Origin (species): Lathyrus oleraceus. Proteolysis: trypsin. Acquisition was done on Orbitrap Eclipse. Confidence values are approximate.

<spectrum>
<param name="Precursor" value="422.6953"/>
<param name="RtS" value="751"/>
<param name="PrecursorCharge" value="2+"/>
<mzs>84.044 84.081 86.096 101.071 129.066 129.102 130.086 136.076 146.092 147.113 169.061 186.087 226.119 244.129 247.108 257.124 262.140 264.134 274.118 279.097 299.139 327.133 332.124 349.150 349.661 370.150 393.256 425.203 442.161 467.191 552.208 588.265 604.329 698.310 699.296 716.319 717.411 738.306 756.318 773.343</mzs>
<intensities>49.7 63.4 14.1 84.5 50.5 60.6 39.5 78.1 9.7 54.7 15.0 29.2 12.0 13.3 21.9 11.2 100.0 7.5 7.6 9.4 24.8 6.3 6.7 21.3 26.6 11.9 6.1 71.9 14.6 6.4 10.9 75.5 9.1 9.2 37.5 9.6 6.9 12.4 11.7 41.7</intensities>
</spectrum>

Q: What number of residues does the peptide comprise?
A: 7 residues long.

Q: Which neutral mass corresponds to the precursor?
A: The neutral mass is 843.376 Da, from (m/z − 1.00728) × 2.

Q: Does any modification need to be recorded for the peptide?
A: The answer is no.

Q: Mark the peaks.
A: y2 262.140, a2 101.071, imm Y 136.076, y4 588.265, y3 425.203, imm K-NH3 84.081, y1-H2O 129.102, y1 147.113, b2 129.066, imm Q-NH3 84.044, y6 773.343, y1-NH3 130.086, y5-NH3 699.296, GQ internal 186.087, y5-H2O^2 349.661, YY-CO internal 299.139, GQY internal 349.150, YYD internal 442.161, y2-H2O 244.129, y6-NH3 756.318, b3 257.124, y5 716.319, YD internal 279.097, y5-H2O 698.310, YY internal 327.133

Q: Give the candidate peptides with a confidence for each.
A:
* AGQYYDK, probability 99%

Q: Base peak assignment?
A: Peak at m/z 262.140, assigned y2: the last 2 residues (DK), charge 1+.

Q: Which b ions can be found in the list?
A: b2 and b3.